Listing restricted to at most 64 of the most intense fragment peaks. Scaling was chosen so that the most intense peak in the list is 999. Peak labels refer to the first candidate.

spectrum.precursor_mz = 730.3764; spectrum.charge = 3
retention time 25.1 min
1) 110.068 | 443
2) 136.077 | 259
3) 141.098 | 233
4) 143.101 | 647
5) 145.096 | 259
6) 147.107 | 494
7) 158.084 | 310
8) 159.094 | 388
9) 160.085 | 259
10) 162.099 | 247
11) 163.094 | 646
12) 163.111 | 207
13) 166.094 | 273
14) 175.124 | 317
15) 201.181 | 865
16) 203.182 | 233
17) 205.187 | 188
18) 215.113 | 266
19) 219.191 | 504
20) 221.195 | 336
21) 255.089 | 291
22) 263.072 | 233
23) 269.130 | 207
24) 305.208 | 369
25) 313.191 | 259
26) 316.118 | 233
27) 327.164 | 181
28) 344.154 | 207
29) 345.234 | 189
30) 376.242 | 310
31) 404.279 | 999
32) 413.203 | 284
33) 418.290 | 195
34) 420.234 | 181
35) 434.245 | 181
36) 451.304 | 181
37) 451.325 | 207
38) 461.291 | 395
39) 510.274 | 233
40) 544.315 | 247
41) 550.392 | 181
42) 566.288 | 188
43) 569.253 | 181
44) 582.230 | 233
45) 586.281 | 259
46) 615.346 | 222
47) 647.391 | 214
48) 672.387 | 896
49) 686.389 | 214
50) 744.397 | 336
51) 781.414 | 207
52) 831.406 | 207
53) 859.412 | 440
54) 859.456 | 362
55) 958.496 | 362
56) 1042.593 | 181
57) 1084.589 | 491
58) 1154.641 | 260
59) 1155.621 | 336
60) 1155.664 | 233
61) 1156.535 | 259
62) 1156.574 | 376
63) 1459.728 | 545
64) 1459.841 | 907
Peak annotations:
544.315 y5
615.346 y6 +A
744.397 y7 +E
859.412 y8 +D
958.496 y9 +V
404.279 b1 +(+304.21)-V
461.291 b2 +G
672.387 b4 +PN
1084.589 b8
215.113 y2-NH3
413.203 internal PTVD
305.208 tag ion
Assignment: (+304.21)-VGPNPTVDM(+15.99)VDEAAQLGR, fairly confident, 90%
Chemical formula: C85[13C]7H153N26[15N]O32S; Monoisotopic mass: 2188.1101 Da; Measured neutral mass: 2188.107 Da

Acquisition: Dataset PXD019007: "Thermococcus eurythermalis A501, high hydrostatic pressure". Organism of origin: Thermococcus eurythermalis. Sample conditions: strain: A501; material: cells; medium: Thermococcales rich medium; genome: CP008887-CP008888. Proteolysis: trypsin. Which instrument? TripleTOF 5600.